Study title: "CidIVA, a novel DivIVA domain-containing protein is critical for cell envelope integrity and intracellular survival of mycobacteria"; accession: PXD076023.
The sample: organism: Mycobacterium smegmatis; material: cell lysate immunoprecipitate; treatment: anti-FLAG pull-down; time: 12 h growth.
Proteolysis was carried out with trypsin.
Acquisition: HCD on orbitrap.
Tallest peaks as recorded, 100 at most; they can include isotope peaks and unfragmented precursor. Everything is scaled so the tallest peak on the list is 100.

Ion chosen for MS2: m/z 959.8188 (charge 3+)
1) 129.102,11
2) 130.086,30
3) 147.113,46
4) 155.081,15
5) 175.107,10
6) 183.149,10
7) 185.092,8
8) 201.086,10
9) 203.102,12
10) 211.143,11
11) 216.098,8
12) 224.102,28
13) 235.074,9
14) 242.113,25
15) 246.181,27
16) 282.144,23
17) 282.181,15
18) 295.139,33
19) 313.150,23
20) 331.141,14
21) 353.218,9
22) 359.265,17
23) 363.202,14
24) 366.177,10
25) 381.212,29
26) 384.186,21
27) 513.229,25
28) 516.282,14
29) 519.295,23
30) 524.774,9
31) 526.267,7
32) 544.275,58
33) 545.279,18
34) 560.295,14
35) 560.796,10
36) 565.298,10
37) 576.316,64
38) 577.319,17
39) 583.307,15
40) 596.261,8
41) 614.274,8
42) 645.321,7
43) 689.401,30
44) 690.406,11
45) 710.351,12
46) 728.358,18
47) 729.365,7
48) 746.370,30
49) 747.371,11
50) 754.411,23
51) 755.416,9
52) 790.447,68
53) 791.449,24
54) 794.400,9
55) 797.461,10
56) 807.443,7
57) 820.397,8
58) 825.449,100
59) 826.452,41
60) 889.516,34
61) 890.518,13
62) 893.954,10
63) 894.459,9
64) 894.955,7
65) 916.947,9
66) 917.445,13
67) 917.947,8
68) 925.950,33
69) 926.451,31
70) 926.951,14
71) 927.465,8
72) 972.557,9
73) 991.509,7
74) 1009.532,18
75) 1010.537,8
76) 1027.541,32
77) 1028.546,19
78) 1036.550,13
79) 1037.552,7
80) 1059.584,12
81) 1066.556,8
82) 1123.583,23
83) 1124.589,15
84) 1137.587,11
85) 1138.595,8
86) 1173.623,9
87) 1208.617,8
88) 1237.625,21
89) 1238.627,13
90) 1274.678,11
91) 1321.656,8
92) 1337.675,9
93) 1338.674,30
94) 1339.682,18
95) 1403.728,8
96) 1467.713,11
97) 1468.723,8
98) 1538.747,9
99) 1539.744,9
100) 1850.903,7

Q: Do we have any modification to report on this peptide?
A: Yes, the peptide carries deamidation on Q16, oxidation on M20 and carbamidomethylation on C25.

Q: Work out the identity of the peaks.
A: 147.113 is y1 +K, 246.181 is y2 +V, 359.265 is y3 +L, 519.295 is y4 +C[Carbamidomethyl], 576.316 is y5 +G, 689.401 is y6 +L, 790.447 is y7 +T, 889.516 is y8 +V, 1036.550 is y9 +M[Oxidation], 1123.583 is y10 +S, 1237.625 is y11 +N, 1338.674 is y12 +T, 1467.713 is y13 +Q[Deamidated], 1538.747 is y14 +A, 1850.903 is y18, 925.950 is y18(2+), 203.102 is b2 +TT, 583.307 is b6, 746.370 is b7 +Y, 1027.541 is b10 +PLA, 129.102 is y1-H2O, 130.086 is y1-NH3, 972.557 is y9-CH4SO, 1059.584 is y10-CH4SO, 1173.623 is y11-CH4SO, 1274.678 is y12-CH4SO, 893.954 is y18-CH4SO(2+), 916.947 is y18-H2O(2+), 917.445 is y18-NH3(2+), 185.092 is b2-H2O, 282.144 is b3-H2O, 565.298 is b6-H2O, 728.358 is b7-H2O, 1009.532 is b10-H2O, 175.107 is a2, 155.081 is PG internal, 183.149 is PL-CO internal, 201.086 is AQ[Deamidated] internal, 211.143 is PL internal, 216.098 is TN internal, 224.102 is PGS-H2O internal, 235.074 is SM[Oxidation] internal, 242.113 is PGS internal, 282.181 is PLA internal, 313.150 is APGS internal, 331.141 is LGC[Carbamidomethyl] internal, 381.212 is PPSV internal, 384.186 is PGSAA internal, 513.229 is PGSAAQ[Deamidated] internal, 544.275 is PPSVY internal, 545.279 is PPSVY internal isotope, 577.319 is y5 isotope, 690.406 is y6 isotope, 729.365 is b7-H2O isotope, 747.371 is b7 isotope, 791.449 is y7 isotope, 890.518 is y8 isotope, 894.459 is y18-CH4SO(2+) isotope, 894.955 is y18-CH4SO(2+) 2nd isotope, 917.947 is y18-NH3(2+) isotope, 926.451 is y18(2+) isotope, 926.951 is y18(2+) 2nd isotope, 1010.537 is b10-H2O isotope, 1028.546 is b10 isotope, 1037.552 is y9 isotope, 1124.589 is y10 isotope, 1238.627 is y11 isotope, 1339.682 is y12 isotope, 1468.723 is y13 isotope, 1539.744 is y14 isotope

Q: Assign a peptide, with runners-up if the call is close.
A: TTPPSVYPLAPGSAAQ[Deamidated]TNSM[Oxidation]VTLGC[Carbamidomethyl]LVK
Confidence: 0.99

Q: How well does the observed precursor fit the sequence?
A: From the calculated m/z, 959.8173, an error of +1.6 ppm follows.